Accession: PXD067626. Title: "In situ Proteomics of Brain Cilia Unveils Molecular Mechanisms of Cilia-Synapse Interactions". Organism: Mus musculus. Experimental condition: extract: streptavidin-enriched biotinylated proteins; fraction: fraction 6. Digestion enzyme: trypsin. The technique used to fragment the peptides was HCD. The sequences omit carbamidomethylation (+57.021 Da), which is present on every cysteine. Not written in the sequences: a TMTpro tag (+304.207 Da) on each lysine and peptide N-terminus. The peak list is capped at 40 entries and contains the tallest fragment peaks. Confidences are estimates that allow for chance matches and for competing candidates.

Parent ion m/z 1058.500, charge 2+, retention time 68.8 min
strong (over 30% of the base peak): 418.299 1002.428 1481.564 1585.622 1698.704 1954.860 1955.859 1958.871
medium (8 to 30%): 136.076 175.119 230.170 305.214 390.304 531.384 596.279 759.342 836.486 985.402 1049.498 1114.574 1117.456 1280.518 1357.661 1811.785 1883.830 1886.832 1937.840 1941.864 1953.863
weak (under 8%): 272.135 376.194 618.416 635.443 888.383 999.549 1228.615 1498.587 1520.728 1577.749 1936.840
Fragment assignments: 175.119 -> y1 +R; 376.194 -> y3 +SN; 596.279 -> y5 +GY; 759.342 -> y6 +Y; 888.383 -> y7 +E; 1002.428 -> y8 +N; 1117.456 -> y9 +D; 1280.518 -> y10 +Y; 1498.587 -> y11 +W[Dioxidation]; 1585.622 -> y12 +S; 1698.704 -> y13 +I; 418.299 -> b1 +L; 531.384 -> b2 +I; 618.416 -> b3 +S; 836.486 -> b4 +W[Dioxidation]; 999.549 -> b5 +Y; 1114.574 -> b6 +D; 1228.615 -> b7 +N; 1357.661 -> b8 +E; 1520.728 -> b9 +Y; 1577.749 -> b10 +G; 272.135 -> y2-NH3; 985.402 -> y8-NH3; 1481.564 -> y11-NH3; 390.304 -> a1; 1049.498 -> precursor-H2O 2+; 136.076 -> Y immonium; 305.214 -> tag ion
Putative IDs: {"LISW[Dioxidation]YDNEYGYSNR": 0.90}
Modified residues: dioxidation on W4
Molecular formula: C89[13C]7H135N21[15N]2O31
Intensity explained: 67%
Bonds covered: 12 of 13
Order taken from the database: S12-N13